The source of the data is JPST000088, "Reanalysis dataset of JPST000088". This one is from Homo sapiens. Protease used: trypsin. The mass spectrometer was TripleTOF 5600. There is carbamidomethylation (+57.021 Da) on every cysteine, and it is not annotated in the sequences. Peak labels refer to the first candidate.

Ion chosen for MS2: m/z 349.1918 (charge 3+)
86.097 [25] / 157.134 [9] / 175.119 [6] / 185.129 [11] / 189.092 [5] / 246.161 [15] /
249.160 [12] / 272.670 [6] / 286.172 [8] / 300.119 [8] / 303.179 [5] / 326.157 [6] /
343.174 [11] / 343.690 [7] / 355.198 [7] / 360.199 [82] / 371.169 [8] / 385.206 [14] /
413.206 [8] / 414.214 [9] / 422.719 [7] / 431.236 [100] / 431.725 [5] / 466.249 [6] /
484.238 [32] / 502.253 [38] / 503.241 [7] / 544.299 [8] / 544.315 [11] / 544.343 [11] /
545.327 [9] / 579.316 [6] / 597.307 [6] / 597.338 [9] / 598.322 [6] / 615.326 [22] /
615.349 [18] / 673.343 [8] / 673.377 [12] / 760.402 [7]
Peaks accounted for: 175.119 y1 | 360.199 y3 | 431.236 y4 | 544.315 y5 | 760.402 y7 | 185.129 b2 | 286.172 b3 | 502.253 b5 | 615.326 b6 | 343.174 y3-NH3 | 414.214 y4-NH3 | 422.719 y8-NH3²⁺ | 355.198 b4-H2O | 484.238 b5-H2O | 157.134 a2 | 86.097 imm. L/I
Peptide: ALTSELANAR (99%)
Modifications: none | Elemental formula: C43H76N14O16 | Monoisotopic mass: 1044.5564 Da | Mass error: -2.7 ppm | Bonds covered: 6 of 9 | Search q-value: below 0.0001 | Protein match: Moesin (MSN, P26038) | Measured neutral mass: 1044.554 Da | Order taken from the database: A1-L2, S4-E5, N8-A9